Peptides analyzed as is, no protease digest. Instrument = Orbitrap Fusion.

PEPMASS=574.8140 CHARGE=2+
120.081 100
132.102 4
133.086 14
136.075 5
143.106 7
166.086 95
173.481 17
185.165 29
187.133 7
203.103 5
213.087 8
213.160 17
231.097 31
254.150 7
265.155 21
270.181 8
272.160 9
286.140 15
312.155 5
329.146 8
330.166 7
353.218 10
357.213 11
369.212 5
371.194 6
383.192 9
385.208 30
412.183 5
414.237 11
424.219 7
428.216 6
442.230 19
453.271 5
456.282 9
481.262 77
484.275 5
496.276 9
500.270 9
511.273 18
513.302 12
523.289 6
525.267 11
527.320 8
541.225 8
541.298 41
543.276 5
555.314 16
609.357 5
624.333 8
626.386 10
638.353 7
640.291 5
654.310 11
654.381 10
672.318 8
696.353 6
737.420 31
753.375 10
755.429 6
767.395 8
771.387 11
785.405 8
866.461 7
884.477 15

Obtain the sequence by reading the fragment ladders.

The neutral mass is 1147.613 Da for the 2+ precursor at m/z 574.8140.

For the b series, read from the N-terminus and start from a proton (1.007):
b2 213.160: +212.153 = a gap that fits L/I + V (order open)
b3 270.181: +57.021 = G
b4 385.208: +115.027 = D
b5 484.275: +99.067 = V
b6 541.298: +57.023 = G
b7 654.381: +113.083 = L/I
b8 755.429: +101.048 = T
b9 884.477: +129.048 = E
Whole peptide (MH+, less water) minus the last b ion: 246.13 = a gap that fits F + V (order open)

Partial sequence: (212.153 Da)GDVGLTE(246.13 Da). Any L could be I.

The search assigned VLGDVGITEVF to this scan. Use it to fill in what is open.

212.153 Da is VL, whose residues add up to 212.152.
246.13 Da is VF, whose residues add up to 246.137.
Peptide mass: 1147.612 Da (calculated).

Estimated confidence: 0.99
Fragment annotation: 120.081 -> immonium F; 166.086 -> y1; 185.165 -> a2; 203.103 -> TE-CO internal; 213.087 -> TE-H2O internal; 213.160 -> b2; 231.097 -> TE internal; 254.150 -> GIT-H2O internal; 265.155 -> y2; 270.181 -> b3; 272.160 -> GIT internal; 286.140 -> LGD internal; 312.155 -> TEV-H2O internal; 329.146 -> GDVG internal; 330.166 -> TEV internal; 357.213 -> a4; 385.208 -> b4; 456.282 -> a5; 484.275 -> b5; 513.302 -> a6; 523.289 -> b6-H2O; 541.298 -> b6; 626.386 -> a7; 654.381 -> b7; 737.420 -> b8-H2O; 755.429 -> b8; 866.461 -> b9-H2O; 884.477 -> b9